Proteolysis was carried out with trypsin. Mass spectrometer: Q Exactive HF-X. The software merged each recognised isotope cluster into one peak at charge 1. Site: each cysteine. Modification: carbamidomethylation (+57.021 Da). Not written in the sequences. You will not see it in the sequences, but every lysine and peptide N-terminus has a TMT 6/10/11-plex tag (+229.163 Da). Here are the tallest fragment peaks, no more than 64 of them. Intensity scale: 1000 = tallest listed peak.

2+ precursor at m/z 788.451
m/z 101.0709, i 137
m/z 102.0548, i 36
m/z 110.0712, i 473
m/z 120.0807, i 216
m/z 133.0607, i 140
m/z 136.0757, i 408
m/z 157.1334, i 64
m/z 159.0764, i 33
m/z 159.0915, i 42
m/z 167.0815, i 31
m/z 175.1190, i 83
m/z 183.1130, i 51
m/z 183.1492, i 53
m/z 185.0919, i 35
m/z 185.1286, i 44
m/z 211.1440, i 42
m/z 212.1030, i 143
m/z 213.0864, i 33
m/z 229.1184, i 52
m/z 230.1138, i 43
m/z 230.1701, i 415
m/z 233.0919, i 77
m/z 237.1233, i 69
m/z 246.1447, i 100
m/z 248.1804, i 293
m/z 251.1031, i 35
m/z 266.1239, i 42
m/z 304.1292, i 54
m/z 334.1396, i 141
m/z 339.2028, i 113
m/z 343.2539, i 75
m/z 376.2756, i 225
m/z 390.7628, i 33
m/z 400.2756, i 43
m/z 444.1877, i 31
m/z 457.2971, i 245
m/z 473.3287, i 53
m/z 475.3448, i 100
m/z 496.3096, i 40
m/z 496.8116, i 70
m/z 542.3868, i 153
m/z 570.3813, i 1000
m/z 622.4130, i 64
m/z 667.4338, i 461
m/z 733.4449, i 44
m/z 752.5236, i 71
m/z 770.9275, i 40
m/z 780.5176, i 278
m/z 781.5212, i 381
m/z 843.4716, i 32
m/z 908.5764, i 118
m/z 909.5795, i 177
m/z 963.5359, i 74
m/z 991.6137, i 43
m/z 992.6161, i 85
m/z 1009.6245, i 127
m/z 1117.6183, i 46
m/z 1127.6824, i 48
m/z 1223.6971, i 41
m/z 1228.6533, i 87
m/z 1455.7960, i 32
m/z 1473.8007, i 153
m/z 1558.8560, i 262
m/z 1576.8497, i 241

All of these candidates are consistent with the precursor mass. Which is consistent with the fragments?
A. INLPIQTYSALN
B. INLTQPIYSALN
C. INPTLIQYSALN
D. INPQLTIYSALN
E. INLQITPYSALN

A - INLPIQTYSALN.

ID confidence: high, 99%
Annotation: {"immonium Q": 101.0709, "y1+": 133.0607, "immonium Y": 136.0757, "y2-NH3+": 229.1184, "whole tag": 230.1701, "y2+": 246.1447, "internal PIQ": 339.2028, "b1+": 343.2539, "b2+": 457.2971, "a3+": 542.3868, "b3+": 570.3813, "b4+": 667.4338, "a5+": 752.5236, "b5+": 780.5176, "b6+": 908.5764, "b7-H2O+": 991.6137, "b7+": 1009.6245}